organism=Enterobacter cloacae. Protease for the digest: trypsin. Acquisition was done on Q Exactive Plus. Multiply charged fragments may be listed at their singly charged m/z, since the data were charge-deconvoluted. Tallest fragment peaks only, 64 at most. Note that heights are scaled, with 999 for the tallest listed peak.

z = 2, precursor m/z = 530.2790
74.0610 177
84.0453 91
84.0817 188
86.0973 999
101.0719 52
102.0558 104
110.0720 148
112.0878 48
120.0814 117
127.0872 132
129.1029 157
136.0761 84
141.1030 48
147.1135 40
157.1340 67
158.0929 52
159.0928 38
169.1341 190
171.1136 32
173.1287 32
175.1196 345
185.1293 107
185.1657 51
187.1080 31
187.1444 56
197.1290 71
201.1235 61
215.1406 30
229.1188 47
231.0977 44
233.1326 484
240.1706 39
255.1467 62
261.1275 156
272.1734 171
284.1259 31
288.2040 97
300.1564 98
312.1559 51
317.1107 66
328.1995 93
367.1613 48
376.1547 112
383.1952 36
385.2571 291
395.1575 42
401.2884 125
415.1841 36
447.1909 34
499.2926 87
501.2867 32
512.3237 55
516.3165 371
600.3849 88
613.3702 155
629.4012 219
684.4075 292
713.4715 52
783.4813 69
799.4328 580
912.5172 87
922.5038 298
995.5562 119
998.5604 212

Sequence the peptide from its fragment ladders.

The precursor ion at m/z 530.2790 carries charge 2+, so its neutral mass is 1058.543 Da.

y series, read from the C-terminus, beginning at water plus a proton (19.018):
y1 175.1196: +156.1018 = R
y2 272.1734: +97.0538 = P
y3 385.2571: +113.0837 = L/I
y5 613.3702: +228.1131 = a gap, perhaps D + L/I, or E + V, or M + P
y6 684.4075: +71.0373 = A
y7 799.4328: +115.0253 = D
y8 912.5172: +113.0844 = L/I
Mass difference, last y ion to MH+: 147.03 = M(+15.99)

The b series is read from the N-terminus and starts from a proton (1.007):
b2 261.1275: +260.1202 = a gap, perhaps L/I + M(+15.99), or P + Y
b3 376.1547: +115.0272 = D
b4 447.1909: +71.0362 = A

Together the steps give M[Oxidation]LDA{228.1131}LPR, with each open stretch written as its mass. L stands for leucine or isoleucine, which have the same mass.

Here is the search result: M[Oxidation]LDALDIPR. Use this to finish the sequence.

Gap 228.1131 -> LD (228.111)
The whole peptide comes to 1058.543 Da, against 1058.543 measured.

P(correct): 99%
Peak labels: y1 at 175.1196, y2 at 272.1734, y3 at 385.2571, y5 at 613.3702, y6 at 684.4075, y7 at 799.4328, y8 at 912.5172, b2 at 261.1275, b3 at 376.1547, b4 at 447.1909, y1-NH3 at 158.0929, y2-NH3 at 255.1467, b2-CH4SO at 197.1290, b3-CH4SO at 312.1559, b4-CH4SO at 383.1952, a2 at 233.1326, AL-CO internal at 157.1340, AL internal at 185.1293, LD-CO internal at 201.1235, LD internal at 229.1188, LDA internal at 300.1564, DALD internal at 415.1841, imm L/I at 86.0973, imm R-NH3 at 112.0878